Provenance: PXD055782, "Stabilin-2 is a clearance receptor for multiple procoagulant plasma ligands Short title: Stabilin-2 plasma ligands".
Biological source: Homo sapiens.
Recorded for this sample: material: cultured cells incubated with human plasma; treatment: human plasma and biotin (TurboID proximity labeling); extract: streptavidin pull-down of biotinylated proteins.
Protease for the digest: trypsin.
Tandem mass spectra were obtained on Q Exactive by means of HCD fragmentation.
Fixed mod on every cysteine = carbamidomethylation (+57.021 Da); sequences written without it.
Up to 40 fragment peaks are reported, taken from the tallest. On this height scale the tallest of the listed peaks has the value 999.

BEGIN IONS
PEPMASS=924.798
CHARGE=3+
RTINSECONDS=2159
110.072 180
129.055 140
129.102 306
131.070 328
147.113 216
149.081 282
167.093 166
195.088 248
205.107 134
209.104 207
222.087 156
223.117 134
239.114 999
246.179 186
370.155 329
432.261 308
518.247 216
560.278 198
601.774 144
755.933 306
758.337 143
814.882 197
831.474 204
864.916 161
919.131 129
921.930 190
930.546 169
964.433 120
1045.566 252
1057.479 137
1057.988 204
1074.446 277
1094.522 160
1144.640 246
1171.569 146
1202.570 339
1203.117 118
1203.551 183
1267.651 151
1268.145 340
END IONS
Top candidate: THMSSCRVDKPSEIVDVGDKVWVK
Estimated probability: 0.99
Molecular formula: C119H194N34O38S2
Calculated monoisotopic mass: 2771.3735 Da
Matched intensity: 59%
Observed mass: 2771.372 Da
Peak assignments: 239.114 b2, 1268.145 y22++ isotope, 370.155 b3, 432.261 y3, 129.102 y1-H2O, 1074.446 b9, 1045.566 y9, 1144.640 y10, 147.113 y1, 831.474 y7, 1057.988 b19++ isotope, 814.882 b14++, 921.930 b16++, 246.179 y2, 110.072 immonium H, 930.546 y8, 1267.651 y22++, 601.774 b10++, 758.337 b13++, 1057.479 b19++, 919.131 prec-NH3+++